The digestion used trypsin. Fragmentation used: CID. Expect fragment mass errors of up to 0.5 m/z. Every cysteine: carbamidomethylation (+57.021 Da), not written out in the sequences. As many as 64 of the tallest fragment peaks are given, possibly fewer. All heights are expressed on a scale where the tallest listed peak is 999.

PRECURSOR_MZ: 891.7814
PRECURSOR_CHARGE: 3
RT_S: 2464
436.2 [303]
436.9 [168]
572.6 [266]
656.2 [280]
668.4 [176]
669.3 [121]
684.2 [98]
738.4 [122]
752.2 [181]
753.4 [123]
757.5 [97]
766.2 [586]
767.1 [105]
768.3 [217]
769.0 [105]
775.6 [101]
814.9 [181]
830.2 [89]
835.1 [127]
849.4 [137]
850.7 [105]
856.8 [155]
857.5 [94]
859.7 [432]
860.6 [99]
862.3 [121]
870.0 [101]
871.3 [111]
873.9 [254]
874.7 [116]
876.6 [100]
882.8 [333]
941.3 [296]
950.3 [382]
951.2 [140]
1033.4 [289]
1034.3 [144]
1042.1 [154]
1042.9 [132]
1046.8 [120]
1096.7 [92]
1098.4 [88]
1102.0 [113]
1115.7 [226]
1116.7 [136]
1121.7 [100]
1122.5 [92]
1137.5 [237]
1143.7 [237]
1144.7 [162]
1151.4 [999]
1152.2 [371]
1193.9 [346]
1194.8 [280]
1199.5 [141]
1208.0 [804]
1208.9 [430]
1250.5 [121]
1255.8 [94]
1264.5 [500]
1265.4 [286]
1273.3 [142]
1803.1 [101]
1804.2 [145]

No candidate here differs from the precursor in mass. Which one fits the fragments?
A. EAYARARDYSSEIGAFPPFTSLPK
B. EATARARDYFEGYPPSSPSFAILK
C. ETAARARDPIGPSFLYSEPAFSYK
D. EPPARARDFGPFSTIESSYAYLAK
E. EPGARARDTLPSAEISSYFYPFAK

Best fit: B
Matching the b and y ions to the spectrum gives 6 for A, 19 for B, 7 for C, 4 for D and 6 for E.

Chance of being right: 99%
Fragment matches: 436.2 -> b(8)++; 572.6 -> y(11)++; 656.2 -> b(11)++; 684.2 -> b(12)++; 766.2 -> b(13)++; 775.6 -> y(7); 814.9 -> b(14)++; 871.3 -> b(8); 950.3 -> b(17)++; 1042.1 -> b(19)++; 1046.8 -> y(10); 1115.7 -> b(20)++; 1143.7 -> y(11); 1144.7 -> y(11) isotope; 1151.4 -> y(20)++ or b(21)++; 1208.0 -> b(22)++; 1264.5 -> b(23)++; 1803.1 -> y(16)